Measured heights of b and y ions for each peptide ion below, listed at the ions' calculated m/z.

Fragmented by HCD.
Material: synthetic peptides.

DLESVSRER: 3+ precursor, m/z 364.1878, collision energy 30
<peaks>
	175.119 = 22 "y(1)"
	229.118 = 6 "b(2)"
	274.151 = 5 "y(4)++"
	304.162 = 4 "y(2)"
	323.685 = 6 "y(5)++"
	367.201 = 46 "y(6)++"
	431.723 = 100 "y(7)++"
	488.265 = 6 "y(8)++"
	547.295 = 2 "y(4)"
</peaks>

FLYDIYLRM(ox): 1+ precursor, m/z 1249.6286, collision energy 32
<peaks>
	261.160 = 39 "b(2)"
	424.223 = 16 "b(3)"
	539.250 = 100 "b(4)"
	652.334 = 53 "b(5)"
	711.386 = 36 "y(5)"
	815.397 = 33 "b(6)"
	928.482 = 12 "b(7)"
	1084.583 = 64 "b(8)"
</peaks>

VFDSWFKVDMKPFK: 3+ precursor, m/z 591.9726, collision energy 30
<peaks>
	147.113 = 6 "y(1)"
	247.144 = 17 "b(2)"
	294.181 = 4 "y(2)"
	325.688 = 3 "y(5)++"
	362.171 = 4 "b(3)"
	391.234 = 45 "y(3)"
	432.736 = 1 "y(7)++"
	449.203 = 1 "b(4)"
	496.784 = 4 "y(8)++"
	519.329 = 5 "y(4)"
	570.318 = 11 "y(9)++"
	635.282 = 1 "b(5)"
	650.369 = 15 "y(5)"
	663.357 = 11 "y(10)++"
	692.342 = 1 "b(11)++"
	706.873 = 33 "y(11)++"
	764.387 = 100 "y(12)++"
	765.396 = 40 "y(6)"
	782.351 = 1 "b(6)"
	837.921 = 78 "y(13)++"
	864.465 = 18 "y(7)"
	910.446 = 3 "b(7)"
	992.560 = 13 "y(8)"
	1124.541 = 2 "b(9)"
	1139.628 = 9 "y(9)"
	1325.708 = 1 "y(10)"
	1412.740 = 1 "y(11)"
</peaks>

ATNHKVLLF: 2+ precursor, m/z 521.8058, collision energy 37
<peaks>
	166.086 = 100 "y(1)"
	173.092 = 27 "b(2)"
	279.170 = 47 "y(2)"
	287.135 = 2 "b(3)"
	326.182 = 13 "b(6)++"
	378.742 = 5 "y(6)++"
	382.724 = 23 "b(7)++"
	424.194 = 36 "b(4)"
	435.763 = 5 "y(7)++"
	439.266 = 7 "b(8)++"
	486.287 = 4 "y(8)++"
	552.289 = 70 "b(5)"
	619.418 = 9 "y(5)"
	651.357 = 87 "b(6)"
	756.477 = 6 "y(6)"
	764.441 = 67 "b(7)"
	870.520 = 3 "y(7)"
	877.525 = 6 "b(8)"
</peaks>